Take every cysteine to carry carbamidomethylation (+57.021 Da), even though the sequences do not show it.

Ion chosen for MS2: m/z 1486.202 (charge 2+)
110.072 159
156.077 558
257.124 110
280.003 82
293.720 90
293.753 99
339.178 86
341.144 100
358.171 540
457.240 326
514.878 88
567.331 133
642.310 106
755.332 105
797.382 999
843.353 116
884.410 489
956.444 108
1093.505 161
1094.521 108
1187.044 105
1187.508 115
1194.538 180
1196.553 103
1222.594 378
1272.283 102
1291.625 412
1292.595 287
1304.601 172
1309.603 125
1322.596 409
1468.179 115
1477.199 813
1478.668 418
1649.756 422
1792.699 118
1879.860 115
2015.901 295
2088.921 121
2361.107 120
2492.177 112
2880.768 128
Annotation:
y1 +H: 156.077
y2 +T: 257.124
y3 +T: 358.171
y4 +V: 457.240
y7 +PQD: 797.382
y8 +S: 884.410
y11 +PQL: 1222.594
y12 +S: 1309.603
y15 +PNE: 1649.756
y18 +HTQ: 2015.901
y23(2+): 1291.625
b7: 843.353
b8 +I: 956.444
b9 +H: 1093.505
b10 +T: 1194.538
b11 +Q: 1322.596
y12-NH3: 1292.595
b11-H2O: 1304.601
precursor-H2O(2+): 1477.199
int PNE: 341.144
H immonium: 110.072
Peptide call: EMEPLGWIHTQPNESPQLSPQDVTTH
Est. probability: 0.90
Elemental formula: C129H195N35O44S
Species: Homo sapiens
Measured neutral mass: 2970.389 Da
Residues the ladder does not order: E1-E3, P4-W7, P12-E14, P16-L18, P20-D22

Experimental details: The biological source of the sample is Homo sapiens. Sample conditions: method: Q Exactive, LC-MS/MS. Note that fragmentation was by HCD.